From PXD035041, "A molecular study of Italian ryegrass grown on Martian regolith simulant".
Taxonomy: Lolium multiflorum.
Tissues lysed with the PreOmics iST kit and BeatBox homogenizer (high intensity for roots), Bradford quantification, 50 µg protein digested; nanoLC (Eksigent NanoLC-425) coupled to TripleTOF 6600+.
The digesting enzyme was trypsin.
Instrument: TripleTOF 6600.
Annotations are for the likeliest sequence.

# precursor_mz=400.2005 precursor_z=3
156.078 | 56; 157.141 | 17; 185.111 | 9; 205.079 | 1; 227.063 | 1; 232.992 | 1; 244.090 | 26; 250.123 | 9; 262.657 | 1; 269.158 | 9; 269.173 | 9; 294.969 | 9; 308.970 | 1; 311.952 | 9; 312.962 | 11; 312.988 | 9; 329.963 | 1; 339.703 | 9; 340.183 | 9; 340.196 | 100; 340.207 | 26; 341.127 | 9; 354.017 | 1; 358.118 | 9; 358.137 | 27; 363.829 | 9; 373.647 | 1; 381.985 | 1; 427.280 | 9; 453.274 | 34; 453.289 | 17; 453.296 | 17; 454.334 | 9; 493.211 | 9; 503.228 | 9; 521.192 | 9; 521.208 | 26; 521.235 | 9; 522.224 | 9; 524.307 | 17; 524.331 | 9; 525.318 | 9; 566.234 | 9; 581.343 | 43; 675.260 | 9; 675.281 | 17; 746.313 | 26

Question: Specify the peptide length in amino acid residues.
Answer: 11 residues long.

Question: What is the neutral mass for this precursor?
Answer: By the relation M = (m/z − 1.00728) × 3, M is 1197.580 Da.

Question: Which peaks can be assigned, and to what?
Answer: y1 = 156.078, y2 = 269.158, y3 = 340.196, y4 = 453.289, y5 = 524.331, y5^2 = 262.657, y6 = 581.343, y7^2 = 339.703, b2 = 244.090, b3 = 358.137, b4 = 521.192, b6 = 675.281, b7 = 746.313, b2-17 = 227.063, a4 = 493.211, QNYP internal = 503.228

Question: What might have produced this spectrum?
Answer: DQNYPGAIAIH
Certainty: very high, 99%